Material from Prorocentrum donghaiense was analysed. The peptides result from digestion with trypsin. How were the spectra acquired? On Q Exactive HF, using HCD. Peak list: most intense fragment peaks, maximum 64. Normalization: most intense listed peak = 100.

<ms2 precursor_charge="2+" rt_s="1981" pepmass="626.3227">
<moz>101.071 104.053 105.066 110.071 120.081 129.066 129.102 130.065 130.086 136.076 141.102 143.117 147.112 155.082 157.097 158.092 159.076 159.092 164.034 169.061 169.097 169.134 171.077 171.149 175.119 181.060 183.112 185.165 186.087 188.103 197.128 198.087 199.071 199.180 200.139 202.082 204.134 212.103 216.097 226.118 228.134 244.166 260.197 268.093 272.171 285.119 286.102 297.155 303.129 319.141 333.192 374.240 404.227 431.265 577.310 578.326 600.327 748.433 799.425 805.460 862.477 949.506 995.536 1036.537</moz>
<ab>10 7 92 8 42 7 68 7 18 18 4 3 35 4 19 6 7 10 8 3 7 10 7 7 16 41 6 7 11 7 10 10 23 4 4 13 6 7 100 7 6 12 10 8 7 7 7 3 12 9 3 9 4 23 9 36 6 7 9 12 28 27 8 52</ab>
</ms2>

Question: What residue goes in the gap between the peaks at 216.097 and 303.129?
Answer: Observed difference: 87.032. Matching residue: serine (S). Residue mass: 87.032.

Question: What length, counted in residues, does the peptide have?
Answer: 13 residues in total.

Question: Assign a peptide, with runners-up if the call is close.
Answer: SQSSGGGIFGNIK
Probability correct: 0.90

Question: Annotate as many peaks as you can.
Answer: 101.071 immonium Q; 120.081 immonium F; 129.102 y1-H2O; 130.086 y1-NH3; 147.112 y1; 188.103 a2; 198.087 b2-H2O; 199.071 b2-NH3; 200.139 int(NI-CO); 202.082 int(SGG); 216.097 b2; 228.134 int(NI); 260.197 y2; 285.119 b3-H2O; 286.102 b3-NH3; 303.129 b3; 319.141 int(FGN); 374.240 y3; 431.265 y4; 578.326 y5; 748.433 y7; 805.460 y8; 862.477 y9; 949.506 y10; 1036.537 y11

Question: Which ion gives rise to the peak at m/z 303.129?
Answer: The peak at m/z 303.129 is assigned to b3, which represents the first 3 residues (SQS), charge 1+.